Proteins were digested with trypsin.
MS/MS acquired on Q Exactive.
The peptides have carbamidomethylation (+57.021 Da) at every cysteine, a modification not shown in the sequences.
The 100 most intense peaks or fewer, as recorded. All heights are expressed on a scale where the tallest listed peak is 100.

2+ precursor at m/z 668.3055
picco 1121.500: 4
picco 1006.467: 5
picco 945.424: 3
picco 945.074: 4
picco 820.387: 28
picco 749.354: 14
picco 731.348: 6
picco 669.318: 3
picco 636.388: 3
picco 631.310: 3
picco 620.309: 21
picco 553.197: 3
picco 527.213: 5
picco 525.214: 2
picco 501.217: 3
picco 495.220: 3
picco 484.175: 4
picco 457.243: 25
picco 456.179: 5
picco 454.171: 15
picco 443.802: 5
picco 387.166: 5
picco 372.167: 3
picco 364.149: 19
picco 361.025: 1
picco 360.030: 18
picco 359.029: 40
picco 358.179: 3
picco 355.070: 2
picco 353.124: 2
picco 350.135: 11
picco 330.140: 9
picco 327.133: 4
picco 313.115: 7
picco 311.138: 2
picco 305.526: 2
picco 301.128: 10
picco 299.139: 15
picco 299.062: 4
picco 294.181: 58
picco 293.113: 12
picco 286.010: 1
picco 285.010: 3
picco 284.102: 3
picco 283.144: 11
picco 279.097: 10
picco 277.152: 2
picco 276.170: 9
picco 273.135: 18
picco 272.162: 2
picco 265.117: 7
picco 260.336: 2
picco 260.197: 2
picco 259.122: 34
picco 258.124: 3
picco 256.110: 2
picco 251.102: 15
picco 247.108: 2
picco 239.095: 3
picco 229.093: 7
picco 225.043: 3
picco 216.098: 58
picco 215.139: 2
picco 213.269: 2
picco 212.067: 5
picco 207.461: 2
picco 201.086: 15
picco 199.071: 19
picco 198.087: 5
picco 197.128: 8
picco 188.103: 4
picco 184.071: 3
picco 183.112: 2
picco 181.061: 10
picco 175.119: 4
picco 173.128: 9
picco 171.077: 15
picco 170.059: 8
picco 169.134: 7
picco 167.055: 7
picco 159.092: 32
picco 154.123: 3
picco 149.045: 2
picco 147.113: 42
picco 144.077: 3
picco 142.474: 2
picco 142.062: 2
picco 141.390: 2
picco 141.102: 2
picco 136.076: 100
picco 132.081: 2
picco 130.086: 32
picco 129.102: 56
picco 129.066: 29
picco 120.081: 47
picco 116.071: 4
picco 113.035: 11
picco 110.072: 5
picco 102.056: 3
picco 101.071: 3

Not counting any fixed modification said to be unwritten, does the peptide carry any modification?
No modifications to list.

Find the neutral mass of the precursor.
The m/z less the proton mass (1.00728), all multiplied by 2, is 1334.596 Da.

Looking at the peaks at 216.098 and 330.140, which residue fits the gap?
Between the peaks lies a gap of 114.042, matching asparagine (N), for which the residue mass is 114.043.

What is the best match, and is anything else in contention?
TNNWAEYYFK
Probability correct: 0.99
Competing matches: nothing close

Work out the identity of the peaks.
{"136.076": "imm. Y", "294.181": "y2", "216.098": "b2", "129.102": "y1-H2O", "120.081": "imm. F", "147.113": "y1", "130.086": "y1-NH3", "159.092": "imm. W", "820.387": "y6", "457.243": "y3", "620.309": "y4", "364.149": "AEY internal", "199.071": "b2-NH3", "273.135": "NW-CO internal", "299.139": "YY-CO internal", "201.086": "AE internal", "749.354": "y5", "293.113": "EY internal", "283.144": "YF-CO internal", "301.128": "NW internal", "276.170": "y2-H2O", "330.140": "b3", "265.117": "EY-CO internal", "229.093": "NN internal", "313.115": "b3-NH3", "731.348": "y5-H2O", "527.213": "AEYY internal", "387.166": "WAE internal", "456.179": "EYY internal", "1006.467": "y7", "198.087": "b2-H2O", "188.103": "a2", "327.133": "YY internal", "258.124": "WA internal", "102.056": "imm. E", "372.167": "NWA internal", "495.220": "y7-NH3++", "311.138": "YF internal", "277.152": "y2-NH3"}